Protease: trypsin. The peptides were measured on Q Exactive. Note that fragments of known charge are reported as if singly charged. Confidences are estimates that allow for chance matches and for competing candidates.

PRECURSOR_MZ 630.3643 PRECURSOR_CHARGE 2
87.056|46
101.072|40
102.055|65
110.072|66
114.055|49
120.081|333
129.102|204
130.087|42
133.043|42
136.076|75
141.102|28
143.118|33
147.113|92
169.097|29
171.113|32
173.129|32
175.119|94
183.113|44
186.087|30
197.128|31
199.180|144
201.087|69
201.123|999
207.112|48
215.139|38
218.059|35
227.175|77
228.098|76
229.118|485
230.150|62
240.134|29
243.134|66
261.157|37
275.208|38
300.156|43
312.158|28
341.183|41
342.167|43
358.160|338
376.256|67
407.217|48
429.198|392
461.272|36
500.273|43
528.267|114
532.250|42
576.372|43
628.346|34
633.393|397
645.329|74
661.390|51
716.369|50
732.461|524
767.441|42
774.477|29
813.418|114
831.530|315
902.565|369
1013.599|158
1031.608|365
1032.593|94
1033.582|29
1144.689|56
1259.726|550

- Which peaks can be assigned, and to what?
  201.123  a(2)
1259.726  precursor
732.461  y(7)
229.118  b(2)
633.393  y(6)
429.198  b(4)
902.565  y(9)
1031.608  y(10)
358.160  b(3)
831.530  y(8)
129.102  y(1)-H2O
1013.599  y(10)-H2O
528.267  b(5)
147.113  y(1)
201.087  internal EA
376.256  y(3)
243.134  internal IE
102.055  E immonium
230.150  internal TK
1144.689  y(11)
500.273  a(5)
576.372  y(5)
300.156  internal EAV
130.087  y(1)-NH3
215.139  internal LT
275.208  y(2)
143.118  internal AV-CO
171.113  internal AV
197.128  internal LT-H2O

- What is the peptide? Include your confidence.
  DIEAVVGSLTKK 99%

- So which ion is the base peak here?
  m/z 201.123 is due to a(2), that is, the first 2 residues (DI), charge 1+, minus CO.

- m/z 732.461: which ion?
  The identity of the m/z 732.461 peak is y(7): the last 7 residues (VGSLTKK), charge 1+.

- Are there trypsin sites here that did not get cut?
  No cut occurred after K11, so the count is 1.

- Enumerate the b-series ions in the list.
  b2, b3, b4 and b5.